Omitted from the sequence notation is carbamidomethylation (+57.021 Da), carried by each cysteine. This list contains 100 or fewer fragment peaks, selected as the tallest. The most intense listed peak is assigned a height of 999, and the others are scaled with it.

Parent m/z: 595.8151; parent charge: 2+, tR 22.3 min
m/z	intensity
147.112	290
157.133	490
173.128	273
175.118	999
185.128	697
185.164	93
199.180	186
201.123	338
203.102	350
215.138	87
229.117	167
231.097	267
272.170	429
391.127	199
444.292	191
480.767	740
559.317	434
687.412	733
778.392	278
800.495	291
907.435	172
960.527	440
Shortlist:
1) TECLKDVVAR	high, 99%
Modified residues: only the fixed ones | Molecular formula: C49H87N15O17S | Error: +2.6 ppm | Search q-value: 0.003 | Observed mass: 1189.616 Da
Matched peaks: y(1) (175.118), a(2) (203.102), b(2) (231.097), b(3) (391.127), y(4) (444.292), y(8)++ (480.767), y(5) (559.317), y(6) (687.412), y(7) (800.495), y(8) (960.527)

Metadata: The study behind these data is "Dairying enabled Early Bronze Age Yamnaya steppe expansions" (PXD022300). Recorded for this sample: organism: Homo sapiens; material: dental calculus (ancient). Cleavage enzyme: trypsin. Mass spectrometer used: Q Exactive HF.